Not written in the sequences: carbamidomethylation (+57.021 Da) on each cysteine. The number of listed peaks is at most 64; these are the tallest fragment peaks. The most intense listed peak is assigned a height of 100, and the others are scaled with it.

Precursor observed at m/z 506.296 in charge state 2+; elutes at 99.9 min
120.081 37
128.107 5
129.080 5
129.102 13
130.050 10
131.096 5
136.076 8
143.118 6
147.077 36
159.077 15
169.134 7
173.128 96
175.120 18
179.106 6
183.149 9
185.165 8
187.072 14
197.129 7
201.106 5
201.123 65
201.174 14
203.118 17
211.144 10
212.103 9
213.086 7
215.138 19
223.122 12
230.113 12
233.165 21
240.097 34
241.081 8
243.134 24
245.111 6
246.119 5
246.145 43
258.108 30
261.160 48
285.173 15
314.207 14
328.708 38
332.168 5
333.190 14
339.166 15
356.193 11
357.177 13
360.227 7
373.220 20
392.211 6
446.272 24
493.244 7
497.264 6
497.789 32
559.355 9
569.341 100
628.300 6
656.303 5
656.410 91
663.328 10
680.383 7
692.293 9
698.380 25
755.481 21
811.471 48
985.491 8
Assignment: SILEPVPTR - 0.99
Modifications: none
Calculated monoisotopic mass: 1010.5760 Da
Explained intensity: 36%
Backbone bonds with an ion: 5 of 8
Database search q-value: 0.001
Protein match: phosphoenolpyruvate carboxykinase (ATP) (PHYPA_020502, A0A2K1J794)
Species: Physcomitrium patens
Neutral mass: 1010.577 Da
Residues whose order the peaks leave open: S1-I2, P5-V6, P7-T8
Peaks accounted for: 173.128: a2; 175.120: y1; 201.123: b2; 285.173: y5²⁺; 314.207: b3; 356.193: y3-NH3; 373.220: y3; 497.789: p-NH3²⁺; 569.341: y5; 680.383: y6-H2O; 698.380: y6; 811.471: y7
Probably co-isolated: QEVPLITGR/2 at m/z 506.79, with 258.108: b2; 333.190: y3; 357.177: b3; 446.272: y4; 559.355: y5; 656.410: y6; 755.481: y7

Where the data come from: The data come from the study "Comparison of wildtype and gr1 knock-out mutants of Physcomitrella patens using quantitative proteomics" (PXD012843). The sample analysed here came from Physcomitrium patens. Sample details: material: protonema; treatment: low light; mixed genotypes: wild type background (plastid roGFP2 sensor line) and gr1 knockout. Proteins were proteolysed with trypsin. MS2 spectra: HCD, acquired on Q Exactive.